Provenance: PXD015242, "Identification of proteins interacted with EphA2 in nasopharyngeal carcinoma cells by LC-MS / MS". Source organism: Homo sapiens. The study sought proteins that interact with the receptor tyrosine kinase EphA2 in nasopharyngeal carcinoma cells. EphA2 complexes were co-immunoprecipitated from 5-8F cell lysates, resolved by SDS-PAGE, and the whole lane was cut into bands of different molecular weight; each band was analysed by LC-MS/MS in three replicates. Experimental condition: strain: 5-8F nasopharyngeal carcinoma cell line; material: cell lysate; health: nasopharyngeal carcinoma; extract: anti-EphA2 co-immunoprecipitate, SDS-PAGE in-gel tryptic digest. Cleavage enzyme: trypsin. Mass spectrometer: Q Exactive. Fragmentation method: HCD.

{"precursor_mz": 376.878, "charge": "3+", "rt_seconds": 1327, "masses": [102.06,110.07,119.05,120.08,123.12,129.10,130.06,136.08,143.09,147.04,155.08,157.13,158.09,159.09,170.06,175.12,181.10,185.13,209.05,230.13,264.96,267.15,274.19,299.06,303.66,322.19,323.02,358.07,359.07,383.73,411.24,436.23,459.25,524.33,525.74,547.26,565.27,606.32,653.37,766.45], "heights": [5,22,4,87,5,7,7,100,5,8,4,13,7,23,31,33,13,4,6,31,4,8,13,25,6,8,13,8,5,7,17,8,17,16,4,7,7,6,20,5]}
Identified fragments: immonium Y at 136.08 | y1+ at 175.12 | immonium H at 110.07 | y5+ at 653.37 | y3+ at 411.24 | y4+ at 524.33 | y2+ at 274.19 | y1-NH3+ at 158.09 | y6++ at 383.73 | y6+ at 766.45 | immonium E at 102.06
Ranked matches: {"YQALELHVR": "very high, 99%"}
Calculated monoisotopic mass: 1127.6087 Da; Share of listed intensity explained: 39%; Protein's organism: Homo sapiens; Stretches of unproven order: Y1-A3